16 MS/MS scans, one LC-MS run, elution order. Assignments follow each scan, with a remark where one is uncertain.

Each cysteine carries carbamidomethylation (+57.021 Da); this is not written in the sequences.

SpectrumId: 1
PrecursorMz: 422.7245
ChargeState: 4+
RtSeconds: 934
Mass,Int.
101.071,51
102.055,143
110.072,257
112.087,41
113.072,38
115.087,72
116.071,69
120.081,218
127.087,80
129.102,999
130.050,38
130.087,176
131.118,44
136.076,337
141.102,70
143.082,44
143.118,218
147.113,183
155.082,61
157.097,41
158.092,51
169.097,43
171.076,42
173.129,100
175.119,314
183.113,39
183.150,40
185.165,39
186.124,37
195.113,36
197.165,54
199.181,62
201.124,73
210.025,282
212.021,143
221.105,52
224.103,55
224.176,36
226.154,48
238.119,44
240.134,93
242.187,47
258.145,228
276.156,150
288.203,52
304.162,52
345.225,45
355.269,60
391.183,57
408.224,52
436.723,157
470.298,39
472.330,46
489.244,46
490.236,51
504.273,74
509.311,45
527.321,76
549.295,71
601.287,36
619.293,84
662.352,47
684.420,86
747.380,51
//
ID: KLLDGPSTEKDLDEK
ID confidence: very strong
Calculated mass: 1686.8676 Da | Source protein: Transcription elongation factor A protein 1 (TCEA1, P23193) | Order not fixed by the main ion series: K1-L2, P6-S7, T8-K10, D11-L12
Labelled peaks:
147.11  y(1)
276.16  y(2)
391.18  y(3)
619.29  y(5)
489.24  y(8)++
242.19  b(2)
355.27  b(3)
470.30  b(4)
527.32  b(5)
129.10  y(1)-H2O
130.09  y(1)-NH3
258.15  y(2)-H2O
601.29  y(5)-H2O
224.18  b(2)-H2O
509.31  b(5)-H2O
102.06  imm E

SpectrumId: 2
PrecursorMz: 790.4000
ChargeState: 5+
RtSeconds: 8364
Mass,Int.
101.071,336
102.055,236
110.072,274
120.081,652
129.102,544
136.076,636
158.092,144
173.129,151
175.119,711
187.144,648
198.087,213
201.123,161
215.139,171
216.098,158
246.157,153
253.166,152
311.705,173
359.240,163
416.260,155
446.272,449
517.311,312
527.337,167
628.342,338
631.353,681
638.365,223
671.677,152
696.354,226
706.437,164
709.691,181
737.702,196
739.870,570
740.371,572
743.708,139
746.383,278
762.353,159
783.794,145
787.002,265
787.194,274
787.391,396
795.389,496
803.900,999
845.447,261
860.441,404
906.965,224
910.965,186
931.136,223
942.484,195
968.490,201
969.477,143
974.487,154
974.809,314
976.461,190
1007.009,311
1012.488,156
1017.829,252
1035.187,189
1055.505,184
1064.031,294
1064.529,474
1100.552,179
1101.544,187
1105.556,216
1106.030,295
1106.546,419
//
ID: LREKLQEEMLQREEAENTLQSFRQDVDNASLAR selected as M+1
ID confidence: moderate
Not ruled out: LREKLQEEMLQREEAEN[+0.9840]TLQSFRQDVDNASLAR [very weak]
Source protein: Vimentin (VIM, P08670)
Labelled peaks, taking the likeliest candidate:
175.12  y(1)
246.16  y(2)
359.24  y(3)
446.27  y(4)
517.31  y(5)
631.35  y(6)
746.38  y(7)
845.45  y(8)
696.35  y(12)++
739.87  y(13)++
803.90  y(14)++
860.44  y(15)++
910.97  y(16)++
974.49  y(25)+++
527.34  b(4)
906.97  b(14)++
942.48  b(15)++
1007.01  b(16)++
671.68  b(16)+++
1064.03  b(17)++
709.69  b(17)+++
158.09  y(1)-NH3
795.39  y(14)-NH3++
253.17  b(2)-NH3
311.71  b(5)-H2O++
1055.51  b(17)-NH3++
1105.56  b(18)-H2O++
1106.03  b(18)-NH3++
173.13  SL-CO internal
187.14  TL-CO internal
198.09  NT-H2O internal
201.12  SL internal
215.14  TL internal
216.10  NT internal
101.07  imm Q
102.06  imm E
120.08  imm F
740.37  y(13)++ 13C
1064.53  b(17)++ 13C

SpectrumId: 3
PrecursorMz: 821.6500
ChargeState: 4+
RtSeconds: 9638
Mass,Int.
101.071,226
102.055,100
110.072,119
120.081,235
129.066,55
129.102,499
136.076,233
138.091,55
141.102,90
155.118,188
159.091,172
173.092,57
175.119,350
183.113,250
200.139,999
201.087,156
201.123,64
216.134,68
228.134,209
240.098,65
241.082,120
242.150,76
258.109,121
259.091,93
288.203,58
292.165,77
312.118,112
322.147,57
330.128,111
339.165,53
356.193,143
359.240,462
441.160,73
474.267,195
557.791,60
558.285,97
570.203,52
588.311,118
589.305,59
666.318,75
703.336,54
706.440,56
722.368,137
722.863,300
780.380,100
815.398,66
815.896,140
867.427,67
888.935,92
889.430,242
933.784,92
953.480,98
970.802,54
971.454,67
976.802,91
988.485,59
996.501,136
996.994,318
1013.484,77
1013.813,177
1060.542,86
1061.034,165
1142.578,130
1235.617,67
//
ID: NLQEAEEWYKSKFADLSEAANRN[+0.9840]NDALR
ID confidence: moderate
Not ruled out: NLQEAEEWYKSKFADLSEAANRNN[+0.9840]DALR [very weak]; NLQEAEEWYKSKFADLSEAAN[+0.9840]RNNDALR [very weak]
Source protein: Vimentin (VIM, P08670)
Labelled peaks, taking the likeliest candidate:
175.12  y(1)
288.20  y(2)
359.24  y(3)
474.27  y(4)
588.31  y(5)
703.34  y(6)
558.29  y(10)++
666.32  y(12)++
722.86  y(13)++
780.38  y(14)++
815.90  y(15)++
889.43  y(16)++
953.48  y(17)++
996.99  y(18)++
1061.03  y(19)++
1142.58  y(20)++
1235.62  y(21)++
933.78  y(24)+++
976.80  y(25)+++
228.13  b(2)
356.19  b(3)
988.49  y(18)-NH3++
339.17  b(3)-NH3
200.14  a(2)
173.09  EA-CO internal
183.11  LS-H2O internal
201.09  EA internal
201.12  LS internal
216.13  KS internal
240.10  QE-H2O internal
241.08  EE-H2O internal
242.15  LQ internal
258.11  QE internal
259.09  EE internal
292.17  YK internal
312.12  EAE-H2O internal
330.13  EAE internal
101.07  imm Q
102.06  imm E
120.08  imm F
136.08  imm Y
159.09  imm W

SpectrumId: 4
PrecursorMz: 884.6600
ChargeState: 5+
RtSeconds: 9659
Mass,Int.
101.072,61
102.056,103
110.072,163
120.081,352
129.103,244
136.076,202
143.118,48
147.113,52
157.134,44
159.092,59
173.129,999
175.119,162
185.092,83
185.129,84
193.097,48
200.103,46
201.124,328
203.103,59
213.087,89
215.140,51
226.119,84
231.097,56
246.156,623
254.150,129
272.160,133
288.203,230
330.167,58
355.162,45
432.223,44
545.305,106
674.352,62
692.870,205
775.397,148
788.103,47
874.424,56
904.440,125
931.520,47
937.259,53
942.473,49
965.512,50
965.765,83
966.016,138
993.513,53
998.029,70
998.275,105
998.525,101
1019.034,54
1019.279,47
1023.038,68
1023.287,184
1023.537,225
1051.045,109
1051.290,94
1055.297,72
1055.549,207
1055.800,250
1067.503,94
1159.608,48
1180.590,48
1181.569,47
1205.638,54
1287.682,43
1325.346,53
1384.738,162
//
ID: SLETENSALQLQVTEREEVRGRELTGLKALYETELADAR selected as M+1
ID confidence: very weak
Not ruled out: SLETEN[+0.9840]SALQLQVTEREEVRGRELTGLKALYETELADAR [very weak]; SLETENSALQ[+0.9840]LQVTEREEVRGRELTGLKALYETELADAR [very weak]; SLETENSALQLQ[+0.9840]VTEREEVRGRELTGLKALYETELADAR [very weak]
Source protein: Lamin-B1 (LMNB1, P20700)
Labelled peaks, taking the likeliest candidate:
175.12  y(1)
246.16  y(2)
432.22  y(4)
545.31  y(5)
674.35  y(6)
775.40  y(7)
904.44  y(8)
1067.50  y(9)
1180.59  y(10)
201.12  b(2)
330.17  b(3)
173.13  a(2)
254.15  SAL-H2O internal
272.16  SAL internal
101.07  imm Q
102.06  imm E
136.08  imm Y

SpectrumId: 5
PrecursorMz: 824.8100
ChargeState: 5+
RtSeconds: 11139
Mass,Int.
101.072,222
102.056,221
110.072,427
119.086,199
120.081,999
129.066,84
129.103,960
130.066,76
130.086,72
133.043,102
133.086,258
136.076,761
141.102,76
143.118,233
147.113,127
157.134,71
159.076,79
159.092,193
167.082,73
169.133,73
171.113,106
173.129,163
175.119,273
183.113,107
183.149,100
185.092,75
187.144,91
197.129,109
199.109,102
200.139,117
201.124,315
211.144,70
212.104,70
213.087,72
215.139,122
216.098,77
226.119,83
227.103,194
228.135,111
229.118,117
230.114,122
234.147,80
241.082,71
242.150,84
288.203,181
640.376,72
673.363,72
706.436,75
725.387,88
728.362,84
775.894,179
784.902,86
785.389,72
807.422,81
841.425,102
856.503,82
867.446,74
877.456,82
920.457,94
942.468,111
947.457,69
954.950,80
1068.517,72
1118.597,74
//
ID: KDIENQYETQITQIEHEVSSSGQEVQSSAKEVTQLR selected as M+1
ID confidence: weak
Labelled peaks:
175.12  y(1)
288.20  y(2)
1118.60  y(10)
673.36  y(12)++
728.36  b(6)
856.50  y(7)-NH3
226.12  b(2)-H2O
227.10  b(2)-NH3
101.07  imm Q
102.06  imm E
110.07  imm H
136.08  imm Y

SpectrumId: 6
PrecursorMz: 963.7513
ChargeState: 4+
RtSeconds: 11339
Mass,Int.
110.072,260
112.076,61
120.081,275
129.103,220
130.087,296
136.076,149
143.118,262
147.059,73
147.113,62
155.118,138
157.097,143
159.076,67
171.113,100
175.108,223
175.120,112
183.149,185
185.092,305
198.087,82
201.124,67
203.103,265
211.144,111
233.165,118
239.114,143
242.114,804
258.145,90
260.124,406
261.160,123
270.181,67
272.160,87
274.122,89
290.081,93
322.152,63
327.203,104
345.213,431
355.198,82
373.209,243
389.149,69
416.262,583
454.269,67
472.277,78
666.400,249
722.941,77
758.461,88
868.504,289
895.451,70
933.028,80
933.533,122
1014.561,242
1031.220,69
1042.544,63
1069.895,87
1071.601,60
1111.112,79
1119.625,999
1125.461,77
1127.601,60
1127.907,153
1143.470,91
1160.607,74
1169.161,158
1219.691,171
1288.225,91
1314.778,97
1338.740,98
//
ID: [+43.0058]-TTGIVMDSGDGVTHTVPIYEGYALPHAILRLDLAGR
ID confidence: strong
Calculated mass: 3850.9676 Da | Order not fixed by the main ion series: T1-D7, S8-V12, P17-I18, G21-Y22, P25-D32, L33-G35
Labelled peaks:
175.12  y(1)
416.26  y(4)
666.40  y(12)++
722.94  y(13)++
758.46  y(14)++
868.50  y(16)++
933.03  y(17)++
1014.56  y(18)++
1119.63  y(20)++
1169.16  y(21)++
1219.69  y(22)++
1288.23  y(23)++
1338.74  y(24)++
1031.22  y(29)+++
1314.78  y(12)-NH3
1111.11  y(20)-NH3++
258.15  GVT internal
270.18  GIV internal
272.16  TGI internal
110.07  imm H
136.08  imm Y
933.53  y(17)++ 13C

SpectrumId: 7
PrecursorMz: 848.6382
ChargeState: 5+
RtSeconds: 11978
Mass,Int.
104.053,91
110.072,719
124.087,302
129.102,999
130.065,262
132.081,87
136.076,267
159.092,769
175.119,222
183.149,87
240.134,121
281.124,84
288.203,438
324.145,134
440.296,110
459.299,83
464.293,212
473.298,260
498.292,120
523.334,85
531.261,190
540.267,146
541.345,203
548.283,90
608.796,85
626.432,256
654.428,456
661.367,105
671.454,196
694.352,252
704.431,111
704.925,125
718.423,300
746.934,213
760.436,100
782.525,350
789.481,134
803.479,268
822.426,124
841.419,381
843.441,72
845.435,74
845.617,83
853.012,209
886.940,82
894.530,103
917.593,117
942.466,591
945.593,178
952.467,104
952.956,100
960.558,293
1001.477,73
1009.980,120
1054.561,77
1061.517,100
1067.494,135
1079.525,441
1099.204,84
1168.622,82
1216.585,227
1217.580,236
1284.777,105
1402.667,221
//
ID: RGILTLKYPIEHGIITNWDDMEKIWHHTFYNELR
ID confidence: very strong
Calculated mass: 4238.1524 Da | Order not fixed by the main ion series: R1-L4, P9-E11, H12-I15, T16-N17, K23-I24, Y30-E32
Labelled peaks:
175.12  y(1)
288.20  y(2)
694.35  y(5)
841.42  y(6)
942.47  y(7)
1079.53  y(8)
540.27  y(8)++
1216.59  y(9)
608.80  y(9)++
1402.67  y(10)
822.43  y(12)++
886.94  y(13)++
952.47  y(14)++
1009.98  y(15)++
1067.49  y(16)++
440.30  b(4)
541.35  b(5)
654.43  b(6)
782.53  b(7)
945.59  b(8)
473.30  b(8)++
1284.78  b(11)
853.01  b(15)++
960.56  b(17)++
1168.62  b(20)++
1061.52  y(8)-H2O
531.26  y(8)-H2O++
523.33  b(5)-H2O
464.29  b(8)-H2O++
894.53  b(16)-H2O++
626.43  a(6)
917.59  a(8)
324.15  WH internal
104.05  imm M
110.07  imm H
136.08  imm Y
159.09  imm W
1217.58  y(9) 13C

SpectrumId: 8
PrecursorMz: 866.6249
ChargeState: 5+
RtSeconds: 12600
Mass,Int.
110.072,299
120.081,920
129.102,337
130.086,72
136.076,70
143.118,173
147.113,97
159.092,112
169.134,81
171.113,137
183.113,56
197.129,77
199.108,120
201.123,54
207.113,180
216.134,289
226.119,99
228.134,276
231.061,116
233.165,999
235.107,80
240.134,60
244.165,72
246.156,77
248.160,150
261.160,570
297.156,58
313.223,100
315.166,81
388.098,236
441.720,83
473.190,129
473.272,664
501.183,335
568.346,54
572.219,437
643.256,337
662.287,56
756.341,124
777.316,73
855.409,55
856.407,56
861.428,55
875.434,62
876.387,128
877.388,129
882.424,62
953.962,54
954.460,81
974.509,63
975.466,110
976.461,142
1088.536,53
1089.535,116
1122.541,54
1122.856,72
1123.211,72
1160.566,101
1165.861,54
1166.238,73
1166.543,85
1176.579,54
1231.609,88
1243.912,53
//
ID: LFIGGLSFETTDDSLREHFEKWGTLTDCVVMRDPQTK
ID confidence: weak
Labelled peaks:
147.11  y(1)
248.16  y(2)
473.27  y(4)
875.43  y(7)
974.51  y(8)
953.96  y(16)++
1122.54  y(28)+++
261.16  b(2)
129.10  y(1)-H2O
130.09  y(1)-NH3
228.13  y(4)-H2O++
233.17  a(2)
143.12  IG-CO internal
171.11  IG internal
183.11  LS-H2O internal
201.12  LS internal
207.11  SF-CO internal
226.12  PQ internal
231.06  DD internal
235.11  SF internal
315.17  GGLS internal
110.07  imm H
120.08  imm F
159.09  imm W
954.46  y(16)++ 13C

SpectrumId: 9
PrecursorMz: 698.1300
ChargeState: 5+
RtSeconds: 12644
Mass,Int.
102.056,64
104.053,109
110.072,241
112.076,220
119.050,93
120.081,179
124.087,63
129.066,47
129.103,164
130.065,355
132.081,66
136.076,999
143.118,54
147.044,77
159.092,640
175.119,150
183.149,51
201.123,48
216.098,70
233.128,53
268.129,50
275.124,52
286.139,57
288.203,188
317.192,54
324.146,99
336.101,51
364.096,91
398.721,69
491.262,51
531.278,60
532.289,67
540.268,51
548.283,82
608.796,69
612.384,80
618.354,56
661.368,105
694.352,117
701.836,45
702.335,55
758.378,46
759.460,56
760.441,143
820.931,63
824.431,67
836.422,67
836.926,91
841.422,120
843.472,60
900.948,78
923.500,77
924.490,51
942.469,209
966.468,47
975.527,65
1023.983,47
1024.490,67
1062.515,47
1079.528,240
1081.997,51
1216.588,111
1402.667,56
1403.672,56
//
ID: [+43.0058]-YPIEHGIVTNWDDMEKIWHHTFYNELR
ID confidence: strong
Calculated mass: 3485.6251 Da | Order not fixed by the main ion series: Y1-K16, Y23-E25
Labelled peaks:
175.12  y(1)
288.20  y(2)
694.35  y(5)
841.42  y(6)
942.47  y(7)
1079.53  y(8)
540.27  y(8)++
1216.59  y(9)
608.80  y(9)++
1402.67  y(10)
701.84  y(10)++
758.38  y(11)++
201.12  VT internal
216.10  TN internal
275.12  HH internal
324.15  WH internal
102.06  imm E
104.05  imm M
110.07  imm H
120.08  imm F
136.08  imm Y
159.09  imm W
702.34  y(10)++ 13C
1403.67  y(10) 13C

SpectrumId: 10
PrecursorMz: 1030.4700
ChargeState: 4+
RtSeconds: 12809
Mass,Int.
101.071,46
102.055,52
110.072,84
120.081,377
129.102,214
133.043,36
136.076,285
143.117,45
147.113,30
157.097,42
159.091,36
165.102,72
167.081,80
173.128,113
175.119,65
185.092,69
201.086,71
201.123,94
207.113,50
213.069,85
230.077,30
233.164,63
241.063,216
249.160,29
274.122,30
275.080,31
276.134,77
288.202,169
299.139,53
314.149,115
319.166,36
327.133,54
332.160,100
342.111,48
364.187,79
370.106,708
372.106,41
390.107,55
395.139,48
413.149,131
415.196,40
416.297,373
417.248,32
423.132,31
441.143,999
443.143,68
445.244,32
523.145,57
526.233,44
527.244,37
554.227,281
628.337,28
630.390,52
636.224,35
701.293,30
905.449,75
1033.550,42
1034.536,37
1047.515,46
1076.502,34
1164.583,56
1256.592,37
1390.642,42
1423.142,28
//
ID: CPEALFQPSFLGMESCGIHETTFNSIMKCDVDIRK selected as M+1
ID confidence: very weak
Not ruled out: CPEALFQ[+0.9840]PSFLGMESCGIHETTFNSIMKCDVDIRK [very weak]; CPEALFQPSFLGMESCGIHETTFN[+0.9840]SIMKCDVDIRK [very weak]
Labelled peaks, taking the likeliest candidate:
147.11  y(1)
416.30  y(3)
630.39  y(5)
905.45  y(7)
1033.55  y(8)
1164.58  y(9)
1047.52  y(17)++
129.10  y(1)-H2O
133.04  a(1)
101.07  imm Q
102.06  imm E
110.07  imm H
120.08  imm F

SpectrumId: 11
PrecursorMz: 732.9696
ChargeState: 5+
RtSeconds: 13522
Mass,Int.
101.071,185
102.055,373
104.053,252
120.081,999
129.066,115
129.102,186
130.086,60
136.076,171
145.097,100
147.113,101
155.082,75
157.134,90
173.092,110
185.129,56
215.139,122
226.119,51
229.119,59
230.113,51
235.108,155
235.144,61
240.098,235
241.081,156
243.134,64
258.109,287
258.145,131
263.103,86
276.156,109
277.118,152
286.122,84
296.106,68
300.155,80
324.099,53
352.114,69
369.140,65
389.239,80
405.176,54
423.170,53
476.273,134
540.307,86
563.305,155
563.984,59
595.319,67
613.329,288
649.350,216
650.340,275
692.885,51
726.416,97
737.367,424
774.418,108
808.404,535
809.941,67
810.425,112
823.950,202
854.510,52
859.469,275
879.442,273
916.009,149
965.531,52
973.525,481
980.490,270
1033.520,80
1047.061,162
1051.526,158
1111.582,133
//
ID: EIVRDIKEKLCYVALDFEQEMATAASSSSLEK
ID confidence: very strong
Calculated mass: 3659.8063 Da | Order not fixed by the main ion series: E1-I2, V3-D5, E8-C11, Q19-M21
Labelled peaks:
147.11  y(1)
276.16  y(2)
389.24  y(3)
476.27  y(4)
563.31  y(5)
650.34  y(6)
737.37  y(7)
808.40  y(8)
879.44  y(9)
980.49  y(10)
1051.53  y(11)
243.13  b(2)
613.33  b(5)
726.42  b(6)
854.51  b(7)
692.89  b(11)++
774.42  b(12)++
823.95  b(13)++
859.47  b(14)++
916.01  b(15)++
973.53  b(16)++
649.35  b(16)+++
1047.06  b(17)++
1111.58  b(18)++
1033.52  b(27)+++
129.10  y(1)-H2O
130.09  y(1)-NH3
258.15  y(2)-H2O
595.32  b(5)-H2O
102.06  a(1)
215.14  a(2)
145.10  AT-CO internal
155.08  AT-H2O internal
157.13  AL-CO internal
173.09  AT internal
185.13  AL internal
229.12  DI internal
230.11  AAS internal
235.11  DF-CO internal
240.10  EQ-H2O internal
258.11  EQ internal
263.10  DF internal
277.12  FE internal
296.11  CY-CO internal
300.16  ALD internal
324.10  CY internal
405.18  FEQ internal
423.17  CYV internal
101.07  imm Q
104.05  imm M
120.08  imm F
136.08  imm Y

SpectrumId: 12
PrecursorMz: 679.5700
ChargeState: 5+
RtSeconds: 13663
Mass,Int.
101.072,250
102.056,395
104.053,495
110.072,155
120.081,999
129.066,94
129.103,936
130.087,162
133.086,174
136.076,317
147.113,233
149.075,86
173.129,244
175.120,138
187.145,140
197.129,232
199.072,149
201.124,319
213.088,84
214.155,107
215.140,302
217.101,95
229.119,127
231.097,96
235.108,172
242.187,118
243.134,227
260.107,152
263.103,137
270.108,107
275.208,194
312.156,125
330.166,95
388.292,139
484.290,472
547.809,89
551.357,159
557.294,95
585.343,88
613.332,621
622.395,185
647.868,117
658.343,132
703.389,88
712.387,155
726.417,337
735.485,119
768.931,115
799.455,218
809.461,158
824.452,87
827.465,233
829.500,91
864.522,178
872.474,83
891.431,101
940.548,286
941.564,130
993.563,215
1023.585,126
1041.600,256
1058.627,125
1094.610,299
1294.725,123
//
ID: RVLDELTLTKADLEMQIESLTEELAYLKK selected as M+1
ID confidence: strong
Not ruled out: RVLDELTLTKADLEMQ[+0.9840]IESLTEELAYLKK [very weak]
Calculated mass: 3391.8160 Da | Source protein: Keratin, type I cytoskeletal 10 (KRT10, P13645) | Order not fixed by the main ion series: R1-D4, A11-Q16, S19-L20
Labelled peaks, taking the likeliest candidate:
147.11  y(1)
275.21  y(2)
388.29  y(3)
551.36  y(4)
622.40  y(5)
735.49  y(6)
864.52  y(7)
993.56  y(8)
1094.61  y(9)
547.81  y(9)++
1294.73  y(11)
647.87  y(11)++
712.39  y(12)++
768.93  y(13)++
484.29  b(4)
613.33  b(5)
726.42  b(6)
827.47  b(7)
940.55  b(8)
1041.60  b(9)
585.34  b(10)++
129.10  y(1)-H2O
130.09  y(1)-NH3
703.39  y(12)-H2O++
824.45  y(14)-NH3++
809.46  b(7)-H2O
1023.59  b(9)-H2O
173.13  SL-CO internal
187.15  LT-CO internal
197.13  LT-H2O internal
201.12  SL internal
213.09  TE-H2O internal
215.14  LT internal
229.12  LD internal
231.10  TE internal
235.11  AY internal
242.19  LK internal
243.13  EL internal
260.11  MQ internal
312.16  IES-H2O internal
330.17  IES internal
101.07  imm Q
102.06  imm E
104.05  imm M
136.08  imm Y

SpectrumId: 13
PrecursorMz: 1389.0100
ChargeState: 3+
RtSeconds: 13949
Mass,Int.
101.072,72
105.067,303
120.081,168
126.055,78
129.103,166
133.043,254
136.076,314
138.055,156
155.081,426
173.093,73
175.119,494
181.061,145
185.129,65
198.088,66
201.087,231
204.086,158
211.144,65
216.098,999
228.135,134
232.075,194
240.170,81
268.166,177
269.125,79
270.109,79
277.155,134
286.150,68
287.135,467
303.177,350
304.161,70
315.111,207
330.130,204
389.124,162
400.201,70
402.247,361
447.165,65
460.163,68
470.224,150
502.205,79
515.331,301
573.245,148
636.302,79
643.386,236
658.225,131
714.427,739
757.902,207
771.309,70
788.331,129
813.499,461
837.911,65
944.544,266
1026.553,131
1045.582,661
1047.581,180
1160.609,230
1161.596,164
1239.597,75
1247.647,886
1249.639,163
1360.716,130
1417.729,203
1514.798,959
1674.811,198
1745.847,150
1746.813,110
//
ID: SQACGGNLGSIEELRGAIYLAEEACPGISDTMVAQLVQR selected as M+1
ID confidence: strong
Calculated mass: 4163.0086 Da | Source protein: Serine/threonine-protein kinase 24 (STK24, Q9Y6E0) | Order not fixed by the main ion series: S1-Q2, G5-L8, G9-E23
Labelled peaks:
175.12  y(1)
303.18  y(2)
402.25  y(3)
515.33  y(4)
643.39  y(5)
714.43  y(6)
813.50  y(7)
944.54  y(8)
1045.58  y(9)
1160.61  y(10)
1247.65  y(11)
1360.72  y(12)
1417.73  y(13)
1514.80  y(14)
757.90  y(14)++
1674.81  y(15)
837.91  y(15)++
1745.85  y(16)
216.10  b(2)
287.14  b(3)
447.17  b(4)
788.33  b(8)
286.15  y(2)-NH3
198.09  b(2)-H2O
269.13  b(3)-H2O
270.11  b(3)-NH3
658.23  b(7)-NH3
771.31  b(8)-NH3
155.08  PG internal
173.09  AE-CO internal
185.13  AI internal
201.09  AE internal
228.14  NL internal
232.08  AC internal
268.17  PGI internal
277.16  IY internal
315.11  CPG internal
330.13  AEE internal
389.12  CGGN internal
470.22  PGISD internal
101.07  imm Q
133.04  imm C(cam)
136.08  imm Y

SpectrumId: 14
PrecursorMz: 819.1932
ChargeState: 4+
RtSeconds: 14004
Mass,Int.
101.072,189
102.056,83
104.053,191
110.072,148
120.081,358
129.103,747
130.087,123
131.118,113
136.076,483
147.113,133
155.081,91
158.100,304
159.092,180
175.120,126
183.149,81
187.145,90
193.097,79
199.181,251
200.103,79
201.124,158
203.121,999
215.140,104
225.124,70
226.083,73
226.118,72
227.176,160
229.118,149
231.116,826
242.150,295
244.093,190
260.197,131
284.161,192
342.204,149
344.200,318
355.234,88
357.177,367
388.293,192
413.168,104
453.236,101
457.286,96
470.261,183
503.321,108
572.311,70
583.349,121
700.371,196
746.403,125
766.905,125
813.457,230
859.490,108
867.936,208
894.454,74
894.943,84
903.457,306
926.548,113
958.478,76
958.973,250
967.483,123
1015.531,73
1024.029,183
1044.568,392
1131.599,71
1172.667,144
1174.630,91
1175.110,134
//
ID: MVILQDLLSTLIQASDSSWKGQLNEDKLK
ID confidence: very strong
Calculated mass: 3272.7326 Da | Source protein: TRAF3-interacting JNK-activating modulator (TRAF3IP3, Q9Y228) | Order not fixed by the main ion series: M1-V2, Q5-D6, S9-L11, S15-D16, S17-W19, G21-Q22, N24-E25
Labelled peaks:
147.11  y(1)
260.20  y(2)
388.29  y(3)
503.32  y(4)
746.40  y(6)
859.49  y(7)
1044.57  y(9)
1172.67  y(10)
766.91  y(13)++
867.94  y(15)++
903.46  y(16)++
967.48  y(17)++
1024.03  y(18)++
231.12  b(2)
344.20  b(3)
457.29  b(4)
700.37  b(6)
813.46  b(7)
926.55  b(8)
129.10  y(1)-H2O
130.09  y(1)-NH3
894.45  y(16)-H2O++
894.94  y(16)-NH3++
958.48  y(17)-H2O++
958.97  y(17)-NH3++
203.12  a(2)
187.15  TL-CO internal
199.18  IL-CO internal
200.10  QA internal
201.12  LS internal
215.14  TL internal
227.18  IL internal
229.12  DL internal
242.15  LQ internal
244.09  QD internal
342.20  DLL internal
355.23  ILQ internal
357.18  LQD internal
470.26  ILQD internal
101.07  imm Q
102.06  imm E
104.05  imm M
159.09  imm W

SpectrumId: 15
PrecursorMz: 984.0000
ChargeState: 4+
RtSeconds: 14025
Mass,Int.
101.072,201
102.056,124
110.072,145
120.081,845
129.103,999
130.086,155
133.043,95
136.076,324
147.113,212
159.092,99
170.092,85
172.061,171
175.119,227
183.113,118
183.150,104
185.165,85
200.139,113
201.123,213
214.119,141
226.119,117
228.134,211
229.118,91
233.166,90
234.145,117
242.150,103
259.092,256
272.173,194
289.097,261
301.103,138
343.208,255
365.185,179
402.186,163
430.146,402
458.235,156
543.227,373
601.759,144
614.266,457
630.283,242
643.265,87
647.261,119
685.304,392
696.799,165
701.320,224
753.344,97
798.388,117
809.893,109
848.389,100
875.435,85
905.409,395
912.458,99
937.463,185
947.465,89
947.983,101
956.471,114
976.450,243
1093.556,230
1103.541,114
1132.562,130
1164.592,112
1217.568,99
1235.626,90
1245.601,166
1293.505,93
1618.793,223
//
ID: EVKGDLENAFLNLVQCIQNKPLYFADRLYDSMK selected as M+1
ID confidence: strong
Calculated mass: 3930.9648 Da | Source protein: Annexin A2 (ANXA2, P07355) | Order not fixed by the main ion series: E1-V2, K3-A9, L11-N19, P21-Y23, F24-D26, R27-L28, Y29-D30, S31-M32
Labelled peaks:
147.11  y(1)
365.19  y(3)
643.27  y(5)
912.46  y(7)
1245.60  y(10)
1618.79  y(13)
809.89  y(13)++
229.12  b(2)
956.47  b(9)
1103.54  b(10)
1093.56  b(19)++
129.10  y(1)-H2O
130.09  y(1)-NH3
102.06  a(1)
201.12  a(2)
101.07  imm Q
120.08  imm F
133.04  imm C(cam)
136.08  imm Y

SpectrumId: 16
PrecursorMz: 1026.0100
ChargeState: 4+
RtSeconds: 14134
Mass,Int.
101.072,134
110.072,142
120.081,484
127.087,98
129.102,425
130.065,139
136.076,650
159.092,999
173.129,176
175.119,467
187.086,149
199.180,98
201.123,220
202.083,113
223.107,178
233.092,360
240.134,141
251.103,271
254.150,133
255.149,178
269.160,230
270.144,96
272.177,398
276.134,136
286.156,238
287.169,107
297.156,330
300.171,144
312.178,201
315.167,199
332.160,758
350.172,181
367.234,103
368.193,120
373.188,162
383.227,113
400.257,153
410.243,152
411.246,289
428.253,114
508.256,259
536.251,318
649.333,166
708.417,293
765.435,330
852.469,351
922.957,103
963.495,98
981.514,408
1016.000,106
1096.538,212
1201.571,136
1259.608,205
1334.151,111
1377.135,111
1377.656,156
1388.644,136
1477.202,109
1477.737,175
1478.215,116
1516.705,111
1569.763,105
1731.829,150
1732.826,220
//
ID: YSVWIGGSILASLSTFQ[+0.9840]QMWISKQEYDESGPSIVHR
ID confidence: very weak
Not ruled out: YSVWIGGSILASLSTFQQMWISKQEYDESGPSIVHR selected as M+1 [very weak]; YSVWIGGSILASLSTFQQ[+0.9840]MWISKQEYDESGPSIVHR [very weak]
Labelled peaks, taking the likeliest candidate:
175.12  y(1)
312.18  y(2)
411.25  y(3)
708.42  y(6)
765.44  y(7)
383.23  y(7)++
852.47  y(8)
981.51  y(9)
1096.54  y(10)
1259.61  y(11)
1388.64  y(12)
1516.71  y(13)
1731.83  y(15)
922.96  y(16)++
1016.00  y(17)++
1377.66  y(23)++
1569.76  y(27)++
251.10  b(2)
350.17  b(3)
536.25  b(4)
649.33  b(5)
963.50  b(9)
233.09  b(2)-H2O
332.16  b(3)-H2O
223.11  a(2)
508.26  a(4)
173.13  SI-CO internal
201.12  SI internal
202.08  GGS internal
272.18  WI-CO internal
286.16  VW internal
300.17  WI internal
315.17  IGGS internal
373.19  SVW internal
101.07  imm Q
110.07  imm H
120.08  imm F
136.08  imm Y
159.09  imm W
1732.83  y(15) 13C

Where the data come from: The sample material stems from Homo sapiens. Sample details: material: peripheral blood mononuclear cells; treatment: untreated control; extract: nuclear proteins; method: Q Exactive LC-MS/MS. Proteolysis was carried out with trypsin. Ion dissociation was performed by HCD.